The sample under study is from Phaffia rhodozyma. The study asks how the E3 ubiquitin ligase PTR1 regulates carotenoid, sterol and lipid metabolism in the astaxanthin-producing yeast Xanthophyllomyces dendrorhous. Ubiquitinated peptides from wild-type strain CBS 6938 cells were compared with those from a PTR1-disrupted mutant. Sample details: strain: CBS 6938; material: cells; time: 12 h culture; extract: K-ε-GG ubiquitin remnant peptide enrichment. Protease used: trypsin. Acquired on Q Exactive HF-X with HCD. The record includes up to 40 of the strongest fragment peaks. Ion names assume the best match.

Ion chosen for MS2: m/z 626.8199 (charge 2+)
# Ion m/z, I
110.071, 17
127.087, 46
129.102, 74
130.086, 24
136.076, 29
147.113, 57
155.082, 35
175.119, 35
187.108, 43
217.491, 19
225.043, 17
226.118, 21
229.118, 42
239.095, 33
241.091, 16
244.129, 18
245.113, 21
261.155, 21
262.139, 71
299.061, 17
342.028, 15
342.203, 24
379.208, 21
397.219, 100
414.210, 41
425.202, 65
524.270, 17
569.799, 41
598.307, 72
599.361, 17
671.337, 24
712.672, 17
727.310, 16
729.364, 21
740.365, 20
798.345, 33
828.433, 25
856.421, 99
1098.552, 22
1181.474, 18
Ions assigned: [(127.087, "a2"), (129.102, "y1-H2O"), (130.086, "y1-NH3"), (136.076, "imm. Y"), (147.113, "y1"), (155.082, "b2"), (244.129, "y2-H2O"), (245.113, "y2-NH3"), (262.139, "y2"), (379.208, "b3-H2O"), (397.219, "b3"), (425.202, "y3"), (524.270, "y4"), (598.307, "y9^2+"), (671.337, "y5"), (729.364, "b6"), (828.433, "b7"), (856.421, "y7"), (1098.552, "y8")]
Suggested sequence: GPK[+114.0429]GQFVYDK
Conf.: 0.99
Molecular formula: C57H85N15O17; Calculated mass: 1251.6248 Da; Share of listed intensity explained: 62%; Backbone bonds with an ion: 8 of 9